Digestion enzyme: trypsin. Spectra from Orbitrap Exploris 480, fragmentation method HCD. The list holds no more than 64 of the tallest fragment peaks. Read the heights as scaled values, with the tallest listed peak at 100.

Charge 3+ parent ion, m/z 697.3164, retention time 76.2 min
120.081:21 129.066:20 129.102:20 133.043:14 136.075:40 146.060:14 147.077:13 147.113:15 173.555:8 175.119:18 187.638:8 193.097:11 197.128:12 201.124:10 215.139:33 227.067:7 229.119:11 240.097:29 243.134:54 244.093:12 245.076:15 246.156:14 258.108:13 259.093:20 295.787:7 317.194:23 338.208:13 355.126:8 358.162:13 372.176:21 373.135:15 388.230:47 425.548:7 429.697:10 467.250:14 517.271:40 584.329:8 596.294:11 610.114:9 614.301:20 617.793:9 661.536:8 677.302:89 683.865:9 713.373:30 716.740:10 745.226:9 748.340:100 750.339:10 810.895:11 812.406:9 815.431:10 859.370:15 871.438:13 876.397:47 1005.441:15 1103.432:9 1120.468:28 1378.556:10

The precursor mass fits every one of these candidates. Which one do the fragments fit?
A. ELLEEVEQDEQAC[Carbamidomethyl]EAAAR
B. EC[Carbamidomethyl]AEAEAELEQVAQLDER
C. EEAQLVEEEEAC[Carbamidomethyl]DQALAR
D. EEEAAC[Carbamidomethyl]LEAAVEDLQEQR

A, that is, ELLEEVEQDEQAC[Carbamidomethyl]EAAAR. Count the b and y ions that match: 13 for A, 1 for B, 3 for C and 2 for D.

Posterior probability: 0.99
Identified fragments: {"immonium C(cam)": 133.043, "y1+": 175.119, "int. EV-CO": 201.124, "a2+": 215.139, "int. DE-H2O": 227.067, "int. EV": 229.119, "int. EQ-H2O": 240.097, "b2+": 243.134, "int. QD": 244.093, "int. DE": 245.076, "y2+": 246.156, "int. EQ": 258.108, "int. EE": 259.093, "y3+": 317.194, "b3-H2O+": 338.208, "int. EQD-H2O": 355.126, "int. EEV": 358.162, "int. LEE": 372.176, "int. EQD": 373.135, "y4+": 388.230, "y8-H2O++": 429.697, "b4-H2O+": 467.250, "y5+": 517.271, "b5-H2O+": 596.294, "b5+": 614.301, "y6+": 677.302, "b6+": 713.373, "y7+": 748.340, "y8-NH3+": 859.370, "y8+": 876.397, "y9+": 1005.441, "y10-NH3+": 1103.432, "y10+": 1120.468}